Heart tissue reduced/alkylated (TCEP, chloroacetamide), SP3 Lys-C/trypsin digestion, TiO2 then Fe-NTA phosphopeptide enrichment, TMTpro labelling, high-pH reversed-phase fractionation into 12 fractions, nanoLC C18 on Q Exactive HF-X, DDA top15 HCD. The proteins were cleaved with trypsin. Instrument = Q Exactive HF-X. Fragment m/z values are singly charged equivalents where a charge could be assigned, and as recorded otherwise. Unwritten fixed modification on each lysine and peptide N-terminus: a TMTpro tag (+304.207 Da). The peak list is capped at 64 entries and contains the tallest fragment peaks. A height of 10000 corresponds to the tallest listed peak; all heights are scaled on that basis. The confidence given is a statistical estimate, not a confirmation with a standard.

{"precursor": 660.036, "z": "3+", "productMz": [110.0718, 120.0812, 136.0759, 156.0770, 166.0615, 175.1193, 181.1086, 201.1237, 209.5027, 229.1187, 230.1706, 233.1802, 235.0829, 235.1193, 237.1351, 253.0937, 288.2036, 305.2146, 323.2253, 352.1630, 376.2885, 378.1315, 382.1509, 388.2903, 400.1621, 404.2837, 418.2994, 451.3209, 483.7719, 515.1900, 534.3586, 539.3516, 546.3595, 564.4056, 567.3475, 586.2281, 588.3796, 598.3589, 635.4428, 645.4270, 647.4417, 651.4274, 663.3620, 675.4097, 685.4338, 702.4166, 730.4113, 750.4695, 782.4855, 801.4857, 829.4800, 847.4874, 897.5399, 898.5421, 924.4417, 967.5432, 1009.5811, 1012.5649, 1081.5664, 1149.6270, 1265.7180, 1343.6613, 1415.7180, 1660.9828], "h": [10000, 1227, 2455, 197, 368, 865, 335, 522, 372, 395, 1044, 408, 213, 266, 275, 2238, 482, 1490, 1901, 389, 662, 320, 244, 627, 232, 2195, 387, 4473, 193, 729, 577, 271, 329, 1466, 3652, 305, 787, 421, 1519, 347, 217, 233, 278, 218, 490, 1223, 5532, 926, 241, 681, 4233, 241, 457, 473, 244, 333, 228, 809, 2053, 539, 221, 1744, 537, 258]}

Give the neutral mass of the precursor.
It is 1977.086 Da, since (m/z − 1.00728) × 3 gives that value.

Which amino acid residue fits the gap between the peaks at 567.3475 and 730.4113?
With a residue mass of 163.0633, tyrosine (Y) matches the gap of 163.0638.

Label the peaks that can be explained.
y1 at 451.32, y2 at 564.41, y3 at 635.44, y4 at 750.47, y5 at 897.54, y6 at 1012.56, y7 at 1149.63, b1 at 404.28, b2 at 567.35, b3 at 730.41, b4 at 829.48, b5²⁺ at 483.77, b6 at 1081.57, b8 at 1343.66, a1 at 376.29, a2 at 539.35, a3 at 702.42, a4 at 801.49, internal VH at 237.14, internal HD at 253.09, internal VHD at 352.16, internal DFD at 378.13, internal HDF at 400.16, internal HDFD at 515.19, imm H at 110.07, imm F at 120.08, imm Y at 136.08, intact tag at 305.21, y5 isotope at 898.54

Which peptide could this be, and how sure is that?
VYYVHDFDALK [0.99]